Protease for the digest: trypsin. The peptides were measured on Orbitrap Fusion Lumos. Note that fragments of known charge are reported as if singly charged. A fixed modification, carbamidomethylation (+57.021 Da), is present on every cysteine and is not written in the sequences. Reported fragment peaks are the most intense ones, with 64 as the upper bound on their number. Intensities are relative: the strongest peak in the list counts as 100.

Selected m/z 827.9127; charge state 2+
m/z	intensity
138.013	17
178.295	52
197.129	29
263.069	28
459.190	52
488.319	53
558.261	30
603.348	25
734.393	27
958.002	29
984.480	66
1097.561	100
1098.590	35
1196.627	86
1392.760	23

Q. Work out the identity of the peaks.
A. {"y9": 1097.56, "y10": 1196.63, "y8": 984.48, "y4": 488.32, "b4": 459.19, "b5": 558.26, "PV internal": 197.13, "b2": 263.07, "y6": 734.39, "y5": 603.35, "y12": 1392.76}

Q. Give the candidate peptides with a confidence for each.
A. M(+15.99)DPVVLSYMDSLLR
How sure: near certain, 99%